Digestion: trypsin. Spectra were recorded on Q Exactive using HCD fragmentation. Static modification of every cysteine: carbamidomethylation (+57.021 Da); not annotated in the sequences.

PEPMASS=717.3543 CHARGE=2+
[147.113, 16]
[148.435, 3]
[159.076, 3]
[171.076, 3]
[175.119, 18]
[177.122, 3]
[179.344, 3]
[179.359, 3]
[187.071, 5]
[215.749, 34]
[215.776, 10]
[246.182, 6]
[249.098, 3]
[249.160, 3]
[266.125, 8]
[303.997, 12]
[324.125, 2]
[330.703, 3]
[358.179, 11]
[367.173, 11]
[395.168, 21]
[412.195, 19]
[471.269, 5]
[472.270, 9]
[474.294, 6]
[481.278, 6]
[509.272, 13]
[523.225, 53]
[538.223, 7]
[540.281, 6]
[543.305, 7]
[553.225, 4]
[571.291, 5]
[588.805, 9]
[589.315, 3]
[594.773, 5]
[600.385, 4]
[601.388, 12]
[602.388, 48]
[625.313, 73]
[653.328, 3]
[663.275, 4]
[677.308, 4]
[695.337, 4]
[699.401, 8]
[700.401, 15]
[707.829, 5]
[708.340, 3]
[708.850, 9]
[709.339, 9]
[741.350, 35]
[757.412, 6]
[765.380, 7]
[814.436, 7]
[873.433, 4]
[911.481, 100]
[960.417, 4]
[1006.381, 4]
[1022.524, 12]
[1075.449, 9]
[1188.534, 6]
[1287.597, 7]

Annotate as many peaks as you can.
ion	m/z
y9	911.481
b5	523.225
b4	395.168
y1	147.113
y10-NH3	1022.524
a4	367.173
b11	1075.449
precursor-NH3^2	708.850
y11^2	588.805
internal HQ	266.125
b11^2	538.223
y8	814.436
b13	1287.597
y2	246.182
b12	1188.534
y4	474.294
y7	757.412
internal GE	187.071
b12^2	594.773
b7	677.308
b10	960.417
internal PGPADD	553.225
y5	589.315
y12^2	653.328
internal GE-CO	159.076

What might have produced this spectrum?
AGEHQPGPADDLVK [very strong]

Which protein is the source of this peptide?
Rab11 family-interacting protein 1 (RAB11FIP1, E1BKQ2), residues 467 to 480.

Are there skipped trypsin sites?
No missed sites.